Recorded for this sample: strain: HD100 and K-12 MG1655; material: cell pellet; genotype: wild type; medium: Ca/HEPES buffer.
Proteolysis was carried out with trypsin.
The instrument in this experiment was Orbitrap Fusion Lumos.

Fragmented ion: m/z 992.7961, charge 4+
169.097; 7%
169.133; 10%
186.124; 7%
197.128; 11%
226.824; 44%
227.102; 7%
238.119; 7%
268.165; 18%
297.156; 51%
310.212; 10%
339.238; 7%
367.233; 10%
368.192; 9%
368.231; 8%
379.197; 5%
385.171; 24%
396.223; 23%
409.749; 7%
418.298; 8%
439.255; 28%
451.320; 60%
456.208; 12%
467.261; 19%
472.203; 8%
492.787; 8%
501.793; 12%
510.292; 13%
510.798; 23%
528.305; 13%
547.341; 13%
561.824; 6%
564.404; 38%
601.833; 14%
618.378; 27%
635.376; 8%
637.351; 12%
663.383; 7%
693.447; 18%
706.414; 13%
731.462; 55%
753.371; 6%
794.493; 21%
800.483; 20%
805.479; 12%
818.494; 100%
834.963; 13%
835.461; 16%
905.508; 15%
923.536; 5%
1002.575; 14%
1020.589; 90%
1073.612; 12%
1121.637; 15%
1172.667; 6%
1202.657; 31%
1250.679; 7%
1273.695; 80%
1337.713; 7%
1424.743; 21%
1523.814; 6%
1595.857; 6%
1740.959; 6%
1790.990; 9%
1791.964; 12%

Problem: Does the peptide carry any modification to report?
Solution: The answer is yes: a TMTpro tag on the N-terminus and a TMTpro tag on K33.

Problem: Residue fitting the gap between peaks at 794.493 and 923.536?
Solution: Spacing 129.043 -> glutamate (E), residue mass 129.043.

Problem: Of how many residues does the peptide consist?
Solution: Residue count: 33.

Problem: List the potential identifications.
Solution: [TMTpro]-LEALSPSAEAPAQVAPVLEPVAVSSETPETELK[TMTpro] - secure, 99%

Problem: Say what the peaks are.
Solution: {"818.494": "b5", "1020.589": "y6", "1273.695": "b10", "451.320": "y1", "731.462": "b4", "297.156": "int. PAQ", "564.404": "y2", "1202.657": "b9", "439.255": "int. PVLE", "618.378": "b3", "385.171": "int. PSAE", "510.798": "y6++", "396.223": "int. PAQV", "794.493": "y4", "1424.743": "y10", "800.483": "b5-H2O", "467.261": "int. PAQVA", "693.447": "y3", "268.165": "int. VAP", "1121.637": "y7", "1002.575": "b7", "547.341": "b2", "501.793": "y6-H2O++", "456.208": "int. PSAEA", "1073.612": "b8", "197.128": "int. PV", "367.233": "int. VAPV", "310.212": "int. PVL", "169.133": "int. PV-CO", "368.192": "int. APAQ", "418.298": "b1", "635.376": "int. PVLEPV", "1337.713": "y9", "169.097": "int. AP", "227.102": "int. EP", "1250.679": "y8", "1523.814": "y11", "923.536": "y5"}

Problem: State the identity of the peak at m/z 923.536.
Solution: At m/z 923.536 the ion is y5, which denotes the last 5 residues (ETELK), charge 1+.